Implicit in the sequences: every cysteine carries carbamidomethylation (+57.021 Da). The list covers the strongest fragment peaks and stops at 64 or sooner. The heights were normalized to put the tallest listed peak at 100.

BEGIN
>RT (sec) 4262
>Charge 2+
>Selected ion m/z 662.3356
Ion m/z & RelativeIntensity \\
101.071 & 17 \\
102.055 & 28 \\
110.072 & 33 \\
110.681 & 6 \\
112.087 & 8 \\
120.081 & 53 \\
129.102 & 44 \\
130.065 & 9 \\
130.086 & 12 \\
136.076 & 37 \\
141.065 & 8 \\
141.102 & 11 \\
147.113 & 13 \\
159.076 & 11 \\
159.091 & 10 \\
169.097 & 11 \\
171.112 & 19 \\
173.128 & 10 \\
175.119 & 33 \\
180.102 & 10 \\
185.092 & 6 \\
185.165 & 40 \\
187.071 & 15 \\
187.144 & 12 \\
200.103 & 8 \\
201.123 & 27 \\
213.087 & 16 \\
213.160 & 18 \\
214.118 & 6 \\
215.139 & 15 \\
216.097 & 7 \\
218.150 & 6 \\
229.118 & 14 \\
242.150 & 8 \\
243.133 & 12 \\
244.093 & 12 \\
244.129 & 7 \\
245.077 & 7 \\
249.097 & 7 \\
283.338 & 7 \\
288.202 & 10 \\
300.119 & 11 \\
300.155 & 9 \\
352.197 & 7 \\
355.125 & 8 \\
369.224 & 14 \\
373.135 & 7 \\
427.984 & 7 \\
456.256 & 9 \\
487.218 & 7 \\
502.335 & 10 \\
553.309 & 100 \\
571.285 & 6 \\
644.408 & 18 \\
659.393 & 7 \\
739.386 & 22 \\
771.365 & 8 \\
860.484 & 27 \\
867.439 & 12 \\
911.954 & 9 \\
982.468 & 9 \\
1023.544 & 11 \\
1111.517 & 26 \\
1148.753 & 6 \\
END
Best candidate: VLEDQWPSPPR
How sure: secure
Elemental formula: C60H90N16O18
Error: -4.0 ppm
Matched intensity: 38%
Source protein: SHC (Src homology 2 domain containing) transforming protein 2 (shc2, A0A8C4DHE1)
Residues: 597-607
Organism: Dicentrarchus labrax
Observed mass: 1322.657 Da
Residues whose order the peaks leave open: V1-L2
Marked peaks: {"553.309": "y5", "185.165": "a2", "175.119": "y1", "102.055": "imm. E", "1111.517": "y9", "739.386": "y6", "213.160": "b2", "101.071": "imm. Q", "369.224": "y3", "867.439": "y7", "159.091": "imm. W", "456.256": "y4", "982.468": "y8", "355.125": "int EDQ-H2O", "771.365": "b6", "112.087": "imm. R-NH3", "373.135": "int EDQ", "352.197": "y3-NH3"}

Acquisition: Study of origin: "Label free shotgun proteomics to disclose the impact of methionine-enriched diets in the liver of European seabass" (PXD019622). The sample is from Dicentrarchus labrax. Recorded for this sample: material: liver; time: 85 days of feeding. Digestion protease: trypsin. Instrument | Q Exactive.